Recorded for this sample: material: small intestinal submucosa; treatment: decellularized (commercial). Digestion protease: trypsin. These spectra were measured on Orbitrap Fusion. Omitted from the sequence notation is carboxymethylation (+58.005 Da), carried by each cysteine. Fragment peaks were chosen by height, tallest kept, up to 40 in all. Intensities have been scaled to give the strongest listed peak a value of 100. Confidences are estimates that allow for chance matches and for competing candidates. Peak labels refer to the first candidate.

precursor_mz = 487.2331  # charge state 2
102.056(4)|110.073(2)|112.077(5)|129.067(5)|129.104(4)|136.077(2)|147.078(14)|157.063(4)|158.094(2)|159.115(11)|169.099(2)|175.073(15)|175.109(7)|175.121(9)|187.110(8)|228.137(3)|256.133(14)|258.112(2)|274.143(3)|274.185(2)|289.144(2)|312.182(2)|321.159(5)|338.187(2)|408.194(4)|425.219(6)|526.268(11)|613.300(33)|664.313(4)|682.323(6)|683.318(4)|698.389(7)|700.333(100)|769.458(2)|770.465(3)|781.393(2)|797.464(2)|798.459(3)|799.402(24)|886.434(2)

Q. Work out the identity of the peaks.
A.
175.121 → y(1)+ +R
338.187 → y(2)+ +Y
425.219 → y(3)+ +S
526.268 → y(4)+ +T
613.300 → y(5)+ +S
700.333 → y(6)+ +S
799.402 → y(7)+ +V
886.434 → y(8)+ +S
175.073 → b(2)+ +SS
274.143 → b(3)+ +V
158.094 → y(1)-NH3+
321.159 → y(2)-NH3+
408.194 → y(3)-NH3+
682.323 → y(6)-H2O+
781.393 → y(7)-H2O+
157.063 → b(2)-H2O+
256.133 → b(3)-H2O+
147.078 → a(2)+
159.115 → SV-CO internal
169.099 → SV-H2O internal
187.110 → SV internal
136.077 → imm. Y

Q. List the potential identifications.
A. SSVSSTSYR
Probability: 99%

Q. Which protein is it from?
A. Peripherin (PRPH, A0A8D0V205), residues 9 to 17 (not unique: other genes encoding it, 2).

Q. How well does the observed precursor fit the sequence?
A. m/z calculated: 487.2329. Resulting error: +0.4 ppm.